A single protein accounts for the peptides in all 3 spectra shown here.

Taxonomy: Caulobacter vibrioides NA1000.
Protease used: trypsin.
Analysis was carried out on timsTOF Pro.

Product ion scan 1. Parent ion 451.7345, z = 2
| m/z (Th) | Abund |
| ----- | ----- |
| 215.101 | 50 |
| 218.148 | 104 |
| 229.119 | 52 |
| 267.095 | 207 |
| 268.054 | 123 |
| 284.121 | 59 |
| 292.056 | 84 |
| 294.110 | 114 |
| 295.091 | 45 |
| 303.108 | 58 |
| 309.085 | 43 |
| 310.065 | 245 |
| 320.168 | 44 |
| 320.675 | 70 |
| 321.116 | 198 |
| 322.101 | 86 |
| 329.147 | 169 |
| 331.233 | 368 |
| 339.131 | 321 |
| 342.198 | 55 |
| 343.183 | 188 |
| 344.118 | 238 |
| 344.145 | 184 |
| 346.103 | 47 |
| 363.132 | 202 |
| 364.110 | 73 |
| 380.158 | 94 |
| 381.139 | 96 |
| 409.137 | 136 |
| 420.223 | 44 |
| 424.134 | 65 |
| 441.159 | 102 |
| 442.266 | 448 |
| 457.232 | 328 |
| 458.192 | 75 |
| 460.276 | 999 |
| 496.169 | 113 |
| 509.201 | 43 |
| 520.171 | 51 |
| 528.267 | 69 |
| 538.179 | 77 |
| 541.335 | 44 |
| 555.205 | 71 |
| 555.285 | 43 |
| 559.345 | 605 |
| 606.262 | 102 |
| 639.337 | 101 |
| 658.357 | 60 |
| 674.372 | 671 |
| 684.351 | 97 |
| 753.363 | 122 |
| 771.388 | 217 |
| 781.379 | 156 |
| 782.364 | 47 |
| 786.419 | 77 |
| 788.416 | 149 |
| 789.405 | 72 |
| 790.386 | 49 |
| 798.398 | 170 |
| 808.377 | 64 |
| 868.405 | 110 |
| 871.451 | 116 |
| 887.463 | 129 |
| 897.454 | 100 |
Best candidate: NNDVELAK
Match confidence: confident
Interpreted peaks: DV internal = 215.101; y2 = 218.148; VE internal = 229.119; NDV internal = 329.147; y3 = 331.233; b3 = 344.118; DVE internal = 344.145; y4-H2O = 442.266; DVEL internal = 457.232; y4 = 460.276; y5-H2O = 541.335; b5-NH3 = 555.205; y5 = 559.345; y6 = 674.372; y7-NH3 = 771.388; y7 = 788.416

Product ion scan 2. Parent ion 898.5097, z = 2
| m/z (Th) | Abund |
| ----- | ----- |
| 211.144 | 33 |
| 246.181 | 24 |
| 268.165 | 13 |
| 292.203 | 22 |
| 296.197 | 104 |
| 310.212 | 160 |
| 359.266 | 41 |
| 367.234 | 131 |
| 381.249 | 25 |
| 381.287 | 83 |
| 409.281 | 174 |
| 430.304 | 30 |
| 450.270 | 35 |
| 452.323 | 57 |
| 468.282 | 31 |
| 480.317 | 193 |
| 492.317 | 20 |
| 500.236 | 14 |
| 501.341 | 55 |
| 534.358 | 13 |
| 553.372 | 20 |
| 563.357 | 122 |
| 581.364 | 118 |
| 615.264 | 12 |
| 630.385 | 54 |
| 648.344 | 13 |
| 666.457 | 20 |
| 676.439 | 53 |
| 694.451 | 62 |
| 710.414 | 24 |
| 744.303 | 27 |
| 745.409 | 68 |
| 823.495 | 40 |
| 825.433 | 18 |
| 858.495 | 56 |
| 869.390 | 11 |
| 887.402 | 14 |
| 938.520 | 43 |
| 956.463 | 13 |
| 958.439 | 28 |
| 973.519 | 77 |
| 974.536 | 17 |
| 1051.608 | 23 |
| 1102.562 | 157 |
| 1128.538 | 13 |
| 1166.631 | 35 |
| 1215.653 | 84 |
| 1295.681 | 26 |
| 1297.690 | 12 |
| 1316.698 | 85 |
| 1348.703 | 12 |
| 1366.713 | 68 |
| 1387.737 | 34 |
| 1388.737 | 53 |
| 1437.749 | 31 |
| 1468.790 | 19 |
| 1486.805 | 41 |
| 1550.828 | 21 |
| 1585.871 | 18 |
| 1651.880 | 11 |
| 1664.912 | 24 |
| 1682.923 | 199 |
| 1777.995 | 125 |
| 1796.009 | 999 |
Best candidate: LPVVATLEDLDEAALVK
Match confidence: confident
Interpreted peaks: b2 = 211.144; y2 = 246.181; b3-H2O = 292.203; PVV internal = 296.197; b3 = 310.212; y3 = 359.266; PVVA internal = 367.234; a4 = 381.287; b4 = 409.281; y4 = 430.304; a5 = 452.323; PVVAT internal = 468.282; b5 = 480.317; y5 = 501.341; a6 = 553.372; b6-H2O = 563.357; b6 = 581.364; y6 = 630.385; a7 = 666.457; b7-H2O = 676.439; b7 = 694.451; y7 = 745.409; b8 = 823.495; y8 = 858.495; b9 = 938.520; y9 = 973.519; b10 = 1051.608; y10 = 1102.562; b11 = 1166.631; y11 = 1215.653; b12 = 1295.681; y12 = 1316.698; b13-H2O = 1348.703; b13 = 1366.713; y13 = 1387.737; y13+i = 1388.737; b14 = 1437.749; y14-H2O = 1468.790; y14 = 1486.805; b15 = 1550.828; y15 = 1585.871; y16-H2O = 1664.912; y16 = 1682.923; precursor = 1796.009

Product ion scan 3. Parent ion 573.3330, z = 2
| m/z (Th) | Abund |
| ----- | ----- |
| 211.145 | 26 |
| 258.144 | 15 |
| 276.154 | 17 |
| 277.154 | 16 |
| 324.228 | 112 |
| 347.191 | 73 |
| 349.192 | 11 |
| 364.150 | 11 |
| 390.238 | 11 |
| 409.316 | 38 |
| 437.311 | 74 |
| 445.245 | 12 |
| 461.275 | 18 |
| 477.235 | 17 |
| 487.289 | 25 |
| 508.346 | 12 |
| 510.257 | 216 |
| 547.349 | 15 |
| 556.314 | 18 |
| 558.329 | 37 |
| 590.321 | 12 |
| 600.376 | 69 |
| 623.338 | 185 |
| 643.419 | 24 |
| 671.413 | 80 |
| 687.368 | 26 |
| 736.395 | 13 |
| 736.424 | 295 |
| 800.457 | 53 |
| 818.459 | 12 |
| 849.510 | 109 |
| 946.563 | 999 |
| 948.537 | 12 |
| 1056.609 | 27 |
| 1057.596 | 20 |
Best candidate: AQPLLIYAEK
Match confidence: confident
Interpreted peaks: PL internal = 211.145; y2-H2O = 258.144; y2 = 276.154; IY internal = 277.154; PLL internal = 324.228; y3 = 347.191; YAE internal = 364.150; LIY internal = 390.238; PLLI internal = 437.311; LIYA internal = 461.275; IYAE internal = 477.235; y4 = 510.257; PLLIY internal = 600.376; y5 = 623.338; PLLIYA internal = 671.413; y6 = 736.424; y7 = 849.510; y8 = 946.563; y9-H2O = 1056.609; y9-NH3 = 1057.596

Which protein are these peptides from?
ATP-dependent Clp protease ATP-binding subunit ClpX (clpX, B8GX14).

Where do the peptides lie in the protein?
NNDVELAK (104-111), LPVVATLEDLDEAALVK (305-321), AQPLLIYAEK (404-413).

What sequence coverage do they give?
covered=35; length=420 residues; coverage=8%